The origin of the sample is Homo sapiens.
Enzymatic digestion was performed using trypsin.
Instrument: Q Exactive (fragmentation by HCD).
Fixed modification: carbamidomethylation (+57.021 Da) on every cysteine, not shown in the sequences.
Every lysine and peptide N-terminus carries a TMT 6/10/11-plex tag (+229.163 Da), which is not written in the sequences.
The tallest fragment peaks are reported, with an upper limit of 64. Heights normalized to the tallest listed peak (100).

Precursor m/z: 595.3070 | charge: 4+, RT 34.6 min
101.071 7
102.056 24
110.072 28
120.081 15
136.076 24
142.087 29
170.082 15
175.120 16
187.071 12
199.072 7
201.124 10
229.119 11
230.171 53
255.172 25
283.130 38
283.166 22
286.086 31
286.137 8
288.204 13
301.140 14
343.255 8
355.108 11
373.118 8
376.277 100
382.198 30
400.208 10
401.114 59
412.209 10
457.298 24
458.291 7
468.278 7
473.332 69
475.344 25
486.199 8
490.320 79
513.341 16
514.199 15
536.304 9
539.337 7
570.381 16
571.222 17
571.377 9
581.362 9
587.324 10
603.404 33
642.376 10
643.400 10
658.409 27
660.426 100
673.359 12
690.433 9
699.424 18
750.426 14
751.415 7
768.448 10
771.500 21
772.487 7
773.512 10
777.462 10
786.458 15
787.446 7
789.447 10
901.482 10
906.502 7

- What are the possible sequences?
  INLESEPQDGNYFEHK
Assignment confidence: confident
Other contenders: none close

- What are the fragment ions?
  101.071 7 imm. Q
102.056 24 imm. E
110.072 28 imm. H
120.081 15 imm. F
136.076 24 imm. Y
142.087 29 unknown
170.082 15 unknown
175.120 16 unknown
187.071 12 unknown
199.072 7 unknown
201.124 10 unknown
229.119 11 unknown
230.171 53 cleaved tag
255.172 25 unknown
283.130 38 unknown
283.166 22 unknown
286.086 31 unknown
286.137 8 unknown
288.204 13 unknown
301.140 14 unknown
343.255 8 b1
355.108 11 unknown
373.118 8 unknown
376.277 100 y1
382.198 30 unknown
400.208 10 unknown
401.114 59 unknown
412.209 10 unknown
457.298 24 b2
458.291 7 unknown
468.278 7 unknown
473.332 69 unknown
475.344 25 unknown
486.199 8 unknown
490.320 79 unknown
513.341 16 y2
514.199 15 unknown
536.304 9 unknown
539.337 7 unknown
570.381 16 b3
571.222 17 unknown
571.377 9 unknown
581.362 9 unknown
587.324 10 unknown
603.404 33 unknown
642.376 10 y3
643.400 10 unknown
658.409 27 unknown
660.426 100 unknown
673.359 12 unknown
690.433 9 unknown
699.424 18 b4
750.426 14 unknown
751.415 7 unknown
768.448 10 b5-H2O
771.500 21 unknown
772.487 7 unknown
773.512 10 unknown
777.462 10 unknown
786.458 15 b5
787.446 7 unknown
789.447 10 y4
901.482 10 unknown
906.502 7 unknown